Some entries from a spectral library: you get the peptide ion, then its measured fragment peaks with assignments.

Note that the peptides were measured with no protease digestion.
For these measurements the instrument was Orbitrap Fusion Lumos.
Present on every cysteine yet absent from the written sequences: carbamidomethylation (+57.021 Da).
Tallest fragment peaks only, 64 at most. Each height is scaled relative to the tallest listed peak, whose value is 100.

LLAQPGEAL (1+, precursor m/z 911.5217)
101.071;3.2 [imm Q]
132.102;2.6 [y1]
155.081;8.2 [int(PG)]
172.108;1.1 [int(AQ-CO)]
183.076;1.6 [int(EA-H2O)]
185.128;2.3 [y2-H2O]
187.071;7.9 [int(GE)]
199.180;18.8 [a2]
200.103;5.6 [int(AQ)]
201.087;3.6 [int(EA)]
203.139;3.7 [y2]
208.108;1.3
209.092;1.9
211.144;1.2
227.175;28.2 [b2]
256.129;4.2
258.108;12.0 [int(GEA)]
268.165;1.1
280.201;1.1
284.123;39.5 [int(PGE)]
298.212;10.9 [b3]
313.186;5.7 [int(LAQ)]
314.170;2.7 [y3-H2O]
315.238;8.6
324.227;1.1
327.165;4.8
332.181;2.2 [y3]
337.150;1.9
341.181;2.8
355.160;47.6 [int(PGEA)]
367.160;2.4
371.191;3.0 [y4-H2O]
373.171;4.1
389.202;3.1 [y4]
394.170;1.9
395.155;6.8
397.207;3.5
398.275;1.8 [a4]
420.186;1.6
426.270;4.7 [b4]
440.249;6.0
448.181;2.2
450.234;1.3
465.122;1.3
465.209;1.2
466.192;6.4
468.244;13.0 [y5-H2O]
483.219;2.2
486.255;100.0 [y5]
508.239;1.2
510.292;1.5
553.333;2.0
562.332;1.4 [b6-H2O]
579.276;1.8
581.329;3.3
596.303;12.8 [y6-H2O]
598.355;1.6
614.313;1.7 [y6]
650.313;2.4
652.365;1.4
667.341;1.1 [y7-H2O]
668.325;1.3 [y7-NH3]
709.387;2.0 [b7]
780.424;1.8 [b8]
Probability: 0.99

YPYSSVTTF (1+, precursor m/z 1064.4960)
120.080;5.2 [imm F]
129.102;6.1
136.076;70.5 [imm Y]
175.107;5.7
185.092;6.2
187.107;4.9
201.123;5.5
203.102;10.4
233.128;92.3 [a2]
251.101;8.5
256.128;12.0 [int(SSV-H2O)]
261.122;100.0 [b2]
266.149;6.6
267.133;8.8 [y2]
270.143;5.3
274.139;5.3 [int(SSV)]
287.174;10.9
315.169;5.6
320.123;8.2
320.160;8.7
330.144;28.0 [int(PYS-H2O)]
332.160;9.3
348.154;66.0 [int(PYS)]
357.175;6.3
399.165;27.3
406.175;11.4
417.175;53.1
419.190;4.9
424.186;28.3 [b3]
429.212;6.0
435.186;30.7 [int(PYSS)]
478.233;6.0
483.224;10.7 [a4]
488.249;6.2
493.206;13.8 [b4-H2O]
498.233;7.8
501.313;33.0
503.318;12.8
506.261;14.1
511.216;28.6 [b4]
516.244;37.1
516.286;5.0
534.255;14.6 [int(PYSSV)]
552.245;12.8
562.226;21.4
565.264;4.9
570.253;10.1 [a5]
580.239;36.6 [b5-H2O]
598.250;8.2 [b5]
616.339;7.1
617.291;18.1
634.284;6.0
651.312;21.9
652.296;9.8
669.323;31.7 [a6]
679.307;14.7 [b6-H2O]
697.321;12.4 [b6]
700.329;5.9
780.355;12.2 [b7-H2O]
833.406;7.1
964.453;5.2
965.459;37.3
1047.496;6.2
1062.518;6.7
Probability: 0.99

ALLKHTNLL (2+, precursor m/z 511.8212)
110.071;4.2 [imm H]
120.080;14.1
129.102;39.7
132.102;4.2 [y1]
136.076;3.5
157.133;39.2 [a2]
166.086;18.8
173.128;4.7
185.128;19.5 [b2]
200.139;5.6
201.123;5.3
237.122;7.8
245.185;8.9 [y2]
313.233;2.9
341.229;3.6
367.221;4.7
367.719;5.9
393.208;4.9
423.269;3.5
431.186;3.9
466.240;3.2 [int(HTNL)]
545.354;10.2 [b5-H2O]
576.327;3.4
577.307;4.0
579.326;2.9 [y5-H2O]
594.334;11.8
597.332;9.4 [y5]
656.365;5.9
662.389;5.0
664.414;10.8 [b6]
679.425;2.9
689.405;4.1
690.393;9.0
705.304;3.3
707.420;25.8 [y6-H2O]
725.428;21.8 [y6]
734.425;4.3
750.457;13.9 [a7]
756.405;3.5
760.443;23.8 [b7-H2O]
761.433;6.8 [b7-NH3]
767.400;3.0
771.447;9.0
778.456;100.0 [b7]
784.399;8.5
785.404;22.6
792.506;4.9
820.504;10.2 [y7-H2O]
821.487;10.8 [y7-NH3]
828.445;5.7
838.513;51.3 [y7]
846.516;15.3
855.437;4.2
856.437;16.1
863.542;49.2 [a8]
870.514;3.9
874.516;10.3 [b8-NH3]
891.535;40.0 [b8]
892.527;5.1
951.593;9.3 [y8]
959.585;4.9
997.589;5.8
1005.608;11.4
1022.632;49.5 [precursor]
Probability: 0.99